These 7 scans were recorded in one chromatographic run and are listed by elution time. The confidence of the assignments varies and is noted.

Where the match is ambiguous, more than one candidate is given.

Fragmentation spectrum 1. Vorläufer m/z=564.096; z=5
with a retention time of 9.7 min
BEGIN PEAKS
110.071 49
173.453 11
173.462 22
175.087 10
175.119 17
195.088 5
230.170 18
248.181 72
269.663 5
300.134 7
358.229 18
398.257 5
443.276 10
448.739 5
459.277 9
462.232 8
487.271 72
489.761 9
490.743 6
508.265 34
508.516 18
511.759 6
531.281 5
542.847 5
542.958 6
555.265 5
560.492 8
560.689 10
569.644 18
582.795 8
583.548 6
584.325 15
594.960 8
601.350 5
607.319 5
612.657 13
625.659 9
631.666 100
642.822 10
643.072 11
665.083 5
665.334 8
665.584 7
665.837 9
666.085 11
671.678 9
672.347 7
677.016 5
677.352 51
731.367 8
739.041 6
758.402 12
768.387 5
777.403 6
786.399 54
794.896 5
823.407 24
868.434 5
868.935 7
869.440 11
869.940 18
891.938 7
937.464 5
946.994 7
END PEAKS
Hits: none found

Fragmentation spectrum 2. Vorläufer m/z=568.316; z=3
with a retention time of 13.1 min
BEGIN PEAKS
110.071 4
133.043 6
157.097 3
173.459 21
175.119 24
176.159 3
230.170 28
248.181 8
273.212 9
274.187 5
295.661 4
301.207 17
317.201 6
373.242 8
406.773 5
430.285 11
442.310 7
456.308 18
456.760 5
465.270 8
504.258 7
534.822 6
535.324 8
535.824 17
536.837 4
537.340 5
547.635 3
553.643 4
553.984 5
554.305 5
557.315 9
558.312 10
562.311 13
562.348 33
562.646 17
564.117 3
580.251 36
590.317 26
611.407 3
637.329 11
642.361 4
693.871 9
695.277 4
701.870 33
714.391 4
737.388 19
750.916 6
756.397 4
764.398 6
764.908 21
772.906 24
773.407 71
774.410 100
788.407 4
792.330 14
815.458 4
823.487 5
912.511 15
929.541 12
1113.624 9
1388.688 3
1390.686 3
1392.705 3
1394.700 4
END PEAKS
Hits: unknown

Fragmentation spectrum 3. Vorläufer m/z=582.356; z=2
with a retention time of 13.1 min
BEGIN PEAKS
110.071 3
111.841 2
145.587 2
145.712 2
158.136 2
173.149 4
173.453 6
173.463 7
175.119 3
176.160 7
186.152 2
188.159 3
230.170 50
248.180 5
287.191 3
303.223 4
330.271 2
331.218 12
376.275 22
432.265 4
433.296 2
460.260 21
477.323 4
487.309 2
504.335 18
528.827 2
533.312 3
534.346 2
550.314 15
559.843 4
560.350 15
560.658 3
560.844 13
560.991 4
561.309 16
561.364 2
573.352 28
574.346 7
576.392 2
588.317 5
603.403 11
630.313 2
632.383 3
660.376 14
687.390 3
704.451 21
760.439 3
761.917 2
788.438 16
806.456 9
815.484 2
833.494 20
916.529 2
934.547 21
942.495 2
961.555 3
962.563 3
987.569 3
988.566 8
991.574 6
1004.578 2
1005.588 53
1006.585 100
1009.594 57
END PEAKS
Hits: unassigned

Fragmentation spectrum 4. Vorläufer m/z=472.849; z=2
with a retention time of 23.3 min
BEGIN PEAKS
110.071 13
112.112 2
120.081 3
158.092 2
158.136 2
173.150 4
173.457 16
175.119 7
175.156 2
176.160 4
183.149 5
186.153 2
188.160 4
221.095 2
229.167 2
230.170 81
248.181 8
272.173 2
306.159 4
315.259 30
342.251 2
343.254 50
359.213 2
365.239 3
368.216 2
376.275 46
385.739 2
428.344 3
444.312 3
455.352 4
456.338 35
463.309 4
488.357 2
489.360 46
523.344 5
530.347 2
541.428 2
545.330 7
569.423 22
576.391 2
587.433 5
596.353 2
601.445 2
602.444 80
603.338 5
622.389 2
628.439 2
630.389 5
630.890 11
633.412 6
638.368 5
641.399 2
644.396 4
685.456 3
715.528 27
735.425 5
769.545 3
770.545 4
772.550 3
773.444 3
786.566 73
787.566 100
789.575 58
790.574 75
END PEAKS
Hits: no reliable match

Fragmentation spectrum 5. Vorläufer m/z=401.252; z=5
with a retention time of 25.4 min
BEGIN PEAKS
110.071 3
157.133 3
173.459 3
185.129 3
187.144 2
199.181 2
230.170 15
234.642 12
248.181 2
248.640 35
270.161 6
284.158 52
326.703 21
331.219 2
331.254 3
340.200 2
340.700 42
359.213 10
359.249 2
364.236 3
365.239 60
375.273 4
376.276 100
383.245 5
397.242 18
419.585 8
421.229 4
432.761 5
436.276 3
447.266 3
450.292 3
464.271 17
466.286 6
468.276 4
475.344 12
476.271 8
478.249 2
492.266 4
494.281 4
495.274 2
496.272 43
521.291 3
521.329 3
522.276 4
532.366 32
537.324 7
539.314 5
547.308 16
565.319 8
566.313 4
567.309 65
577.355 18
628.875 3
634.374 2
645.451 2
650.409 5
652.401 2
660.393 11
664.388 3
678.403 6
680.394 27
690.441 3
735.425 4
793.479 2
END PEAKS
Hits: no reliable match

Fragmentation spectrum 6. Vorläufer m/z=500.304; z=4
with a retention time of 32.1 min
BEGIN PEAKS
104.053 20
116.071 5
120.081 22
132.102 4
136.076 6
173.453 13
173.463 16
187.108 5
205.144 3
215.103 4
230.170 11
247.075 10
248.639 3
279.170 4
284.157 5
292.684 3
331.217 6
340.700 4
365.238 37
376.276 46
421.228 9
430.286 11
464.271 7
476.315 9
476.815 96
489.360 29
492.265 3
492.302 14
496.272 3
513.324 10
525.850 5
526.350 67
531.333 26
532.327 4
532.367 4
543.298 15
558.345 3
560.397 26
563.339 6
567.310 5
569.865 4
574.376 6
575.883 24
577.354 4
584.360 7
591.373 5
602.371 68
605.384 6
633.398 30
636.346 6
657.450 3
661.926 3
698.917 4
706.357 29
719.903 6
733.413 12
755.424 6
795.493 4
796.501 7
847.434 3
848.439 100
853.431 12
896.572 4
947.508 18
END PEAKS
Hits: no confident match

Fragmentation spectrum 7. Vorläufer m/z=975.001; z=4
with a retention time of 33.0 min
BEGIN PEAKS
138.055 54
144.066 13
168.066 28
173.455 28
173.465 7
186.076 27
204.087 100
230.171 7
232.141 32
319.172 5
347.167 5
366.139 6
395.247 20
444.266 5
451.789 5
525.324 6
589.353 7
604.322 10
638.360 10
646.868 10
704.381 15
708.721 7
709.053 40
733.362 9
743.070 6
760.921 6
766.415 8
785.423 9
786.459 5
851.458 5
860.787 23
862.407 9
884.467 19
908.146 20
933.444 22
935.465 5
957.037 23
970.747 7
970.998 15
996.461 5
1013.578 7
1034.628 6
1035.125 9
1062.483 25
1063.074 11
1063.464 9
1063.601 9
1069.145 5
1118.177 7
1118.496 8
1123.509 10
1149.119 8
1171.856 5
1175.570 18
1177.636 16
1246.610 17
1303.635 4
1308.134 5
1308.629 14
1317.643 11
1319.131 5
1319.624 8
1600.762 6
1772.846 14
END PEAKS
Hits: unknown

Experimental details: The origin of the sample is Homo sapiens. Conditions of this sample: material: sperm from semen; clinical group: normal. Cleavage enzyme: trypsin. Precursors were fragmented using HCD; instrument: Orbitrap Fusion.